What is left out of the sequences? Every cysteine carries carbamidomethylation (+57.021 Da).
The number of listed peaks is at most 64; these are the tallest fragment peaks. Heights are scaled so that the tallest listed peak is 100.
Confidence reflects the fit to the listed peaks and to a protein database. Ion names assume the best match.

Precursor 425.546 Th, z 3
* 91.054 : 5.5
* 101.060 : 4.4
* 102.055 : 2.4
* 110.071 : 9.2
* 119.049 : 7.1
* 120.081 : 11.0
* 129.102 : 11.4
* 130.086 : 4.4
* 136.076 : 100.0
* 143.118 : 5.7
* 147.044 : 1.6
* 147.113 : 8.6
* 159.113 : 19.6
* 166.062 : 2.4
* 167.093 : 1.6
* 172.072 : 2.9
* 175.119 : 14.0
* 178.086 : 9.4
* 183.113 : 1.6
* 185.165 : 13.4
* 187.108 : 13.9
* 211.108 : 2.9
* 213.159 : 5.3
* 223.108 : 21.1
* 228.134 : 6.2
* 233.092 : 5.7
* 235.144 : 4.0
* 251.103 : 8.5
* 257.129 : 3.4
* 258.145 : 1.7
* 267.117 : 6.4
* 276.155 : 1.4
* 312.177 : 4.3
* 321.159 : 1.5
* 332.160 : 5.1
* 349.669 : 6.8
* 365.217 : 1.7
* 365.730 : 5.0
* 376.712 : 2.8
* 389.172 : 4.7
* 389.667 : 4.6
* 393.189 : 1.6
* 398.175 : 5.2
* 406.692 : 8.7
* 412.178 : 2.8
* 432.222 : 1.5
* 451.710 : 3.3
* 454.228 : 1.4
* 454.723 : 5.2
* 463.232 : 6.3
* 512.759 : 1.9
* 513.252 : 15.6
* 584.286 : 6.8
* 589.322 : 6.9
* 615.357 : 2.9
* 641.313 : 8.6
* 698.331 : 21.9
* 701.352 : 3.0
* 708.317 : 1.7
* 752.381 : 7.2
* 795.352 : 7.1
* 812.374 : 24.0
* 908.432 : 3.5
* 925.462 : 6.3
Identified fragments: 110.071: H immonium | 136.076: Y immonium | 159.113: internal-SV-CO | 172.072: internal-NG | 175.119: y1 | 185.165: internal-VL-CO | 187.108: internal-SV | 213.159: internal-VL | 223.108: a2 | 228.134: internal-LN | 233.092: b2-H2O | 251.103: b2 | 257.129: y4++ | 312.177: y2 | 321.159: y6++ | 332.160: b3-H2O | 349.669: y7++ | 398.175: y8-NH3++ | 406.692: y8++ | 454.228: y9-H2O++ | 454.723: y9-NH3++ | 463.232: y9++ | 513.252: y4 | 584.286: y5 | 641.313: y6 | 698.331: y7 | 795.352: y8-NH3 | 812.374: y8 | 908.432: y9-NH3 | 925.462: y9
First choice: YSVLNGGASNHR (99%)
Modifications: none
Formula: C53H83N19O18
Intensity explained: 71%
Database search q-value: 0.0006
From protein: Probable nicotinate-nucleotide pyrophosphorylase [carboxylating] (nadC, O25909)
Position in protein: 137-148
Organism: Helicobacter pylori
Measured neutral mass: 1273.616 Da
Order not shown by the fragments: Y1-S2, S9-N10

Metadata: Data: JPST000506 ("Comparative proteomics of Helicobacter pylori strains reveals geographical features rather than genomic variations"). Sample details: organism: Helicobacter pylori. The digestion used trypsin.